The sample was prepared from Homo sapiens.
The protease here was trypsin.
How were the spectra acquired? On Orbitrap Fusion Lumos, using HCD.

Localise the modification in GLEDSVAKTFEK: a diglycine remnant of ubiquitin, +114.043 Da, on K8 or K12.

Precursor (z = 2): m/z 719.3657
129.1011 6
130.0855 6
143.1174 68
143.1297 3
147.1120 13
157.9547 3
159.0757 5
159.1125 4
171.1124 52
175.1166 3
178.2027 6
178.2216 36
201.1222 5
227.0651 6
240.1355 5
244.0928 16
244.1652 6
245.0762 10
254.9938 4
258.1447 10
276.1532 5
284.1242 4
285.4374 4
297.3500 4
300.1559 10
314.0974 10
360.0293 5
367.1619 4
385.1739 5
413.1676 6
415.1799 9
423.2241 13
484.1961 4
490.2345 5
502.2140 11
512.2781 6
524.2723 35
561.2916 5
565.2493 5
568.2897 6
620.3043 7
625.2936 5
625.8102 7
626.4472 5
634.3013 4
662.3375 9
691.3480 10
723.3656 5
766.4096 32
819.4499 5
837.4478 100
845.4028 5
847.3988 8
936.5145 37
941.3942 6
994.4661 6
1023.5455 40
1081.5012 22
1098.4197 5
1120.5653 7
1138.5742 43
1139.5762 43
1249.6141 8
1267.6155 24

The observation of y1 at 147.1120, y3 at 423.2241 and y4 at 524.2723 is consistent with K8 and inconsistent with K12. The modified site is K8, giving GLEDSVAK[GG]TFEK.

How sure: almost certain
Marked peaks:
y1-H2O	129.10
y1-NH3	130.09
a2	143.12
y1	147.11
b2	171.11
internal-ED-H2O	227.07
internal-ED	245.08
y2-H2O	258.14
y2	276.15
b3	300.16
b4	415.18
y3	423.22
b5	502.21
y8++	512.28
y4	524.27
internal-K[GG]TFE	620.30
y5	766.41
y6	837.45
y7	936.51
y8	1023.55
y9-H2O	1120.57
y9	1138.57
y9 isotope	1139.58
y10-H2O	1249.61
y10	1267.62